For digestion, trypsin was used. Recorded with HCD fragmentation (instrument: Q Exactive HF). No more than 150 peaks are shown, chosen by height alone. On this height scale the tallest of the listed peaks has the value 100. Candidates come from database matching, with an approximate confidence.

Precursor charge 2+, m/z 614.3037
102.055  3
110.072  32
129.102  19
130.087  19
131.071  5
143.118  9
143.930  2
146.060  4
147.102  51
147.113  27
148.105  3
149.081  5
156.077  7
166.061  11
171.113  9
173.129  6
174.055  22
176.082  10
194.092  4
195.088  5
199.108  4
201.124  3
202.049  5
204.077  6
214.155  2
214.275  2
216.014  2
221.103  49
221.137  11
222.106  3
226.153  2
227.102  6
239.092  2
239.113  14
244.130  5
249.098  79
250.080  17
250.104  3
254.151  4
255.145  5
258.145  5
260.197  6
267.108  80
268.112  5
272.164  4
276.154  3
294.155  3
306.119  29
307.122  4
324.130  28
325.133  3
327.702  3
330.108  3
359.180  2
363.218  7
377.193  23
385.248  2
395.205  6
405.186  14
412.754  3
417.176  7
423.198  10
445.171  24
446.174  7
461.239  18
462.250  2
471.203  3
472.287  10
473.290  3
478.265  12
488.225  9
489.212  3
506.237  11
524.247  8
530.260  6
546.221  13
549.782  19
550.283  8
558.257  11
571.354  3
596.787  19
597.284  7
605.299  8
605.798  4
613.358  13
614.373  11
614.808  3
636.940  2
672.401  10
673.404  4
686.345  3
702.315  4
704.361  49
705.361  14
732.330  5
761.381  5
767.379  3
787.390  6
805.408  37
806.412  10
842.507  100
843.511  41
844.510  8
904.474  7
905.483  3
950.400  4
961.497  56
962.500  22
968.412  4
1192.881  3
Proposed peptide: EHGVTPEW(diox)IK - high, 90%
Modifications: dioxidation on W8
Theoretical neutral mass: 1226.5932 Da
Precursor error: -0.2 ppm
Measured neutral mass: 1226.593 Da
Ions assigned: {"102.06": "a1", "110.07": "imm(H)", "129.10": "y1-H2O", "130.09": "y1-NH3", "147.11": "y1", "171.11": "internal TP-CO", "173.13": "internal VT-CO", "195.09": "internal HG", "199.11": "internal TP", "201.12": "internal VT", "227.10": "internal PE", "239.11": "a2", "249.10": "b2-H2O", "250.10": "b2-H2O isotope", "258.15": "internal GVT", "260.20": "y2", "267.11": "b2", "268.11": "b2 isotope", "294.16": "internal HGV", "306.12": "b3-H2O", "307.12": "b3-H2O isotope", "324.13": "b3", "325.13": "b3 isotope", "395.21": "a4", "405.19": "b4-H2O", "423.20": "b4", "445.17": "internal PEW(diox)", "446.17": "internal PEW(diox) isotope", "461.24": "y3-NH3", "478.27": "y3", "506.24": "b5-H2O", "524.25": "b5", "546.22": "internal TPEW(diox)", "549.78": "y9²⁺", "550.28": "y9²⁺ isotope", "558.26": "internal PEW(diox)I", "605.30": "precursor-H2O²⁺", "605.80": "precursor-H2O²⁺ isotope", "686.35": "y5-H2O", "704.36": "y5", "705.36": "y5 isotope", "732.33": "b7-H2O", "787.39": "y6-H2O", "805.41": "y6", "806.41": "y6 isotope", "904.47": "y7", "905.48": "y7 isotope", "950.40": "b8-H2O", "961.50": "y8", "962.50": "y8 isotope", "968.41": "b8"}